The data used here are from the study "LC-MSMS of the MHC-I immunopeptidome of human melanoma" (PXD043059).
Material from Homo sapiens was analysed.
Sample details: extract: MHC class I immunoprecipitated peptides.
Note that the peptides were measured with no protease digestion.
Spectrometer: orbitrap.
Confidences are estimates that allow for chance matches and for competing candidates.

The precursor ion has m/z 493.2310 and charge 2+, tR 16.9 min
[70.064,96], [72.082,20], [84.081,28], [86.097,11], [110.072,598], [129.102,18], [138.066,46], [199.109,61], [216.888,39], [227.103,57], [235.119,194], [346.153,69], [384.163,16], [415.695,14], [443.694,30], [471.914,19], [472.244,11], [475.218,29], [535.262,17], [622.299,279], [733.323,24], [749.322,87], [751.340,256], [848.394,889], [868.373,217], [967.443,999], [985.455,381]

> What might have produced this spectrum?
1. HPESGCRTV: 99%

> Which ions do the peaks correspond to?
70.064 imm. P, 72.082 imm. V, 110.072 imm. H, 199.109 int. PE-CO, 227.103 int. PE, 235.119 b2+, 346.153 b3-H2O+, 384.163 b7++, 415.695 y8-H2O++, 535.262 y5+, 622.299 y6+, 733.323 y7-H2O+, 749.322 b7-H2O+, 751.340 y7+, 848.394 y8+, 868.373 b8+, 985.455 parent+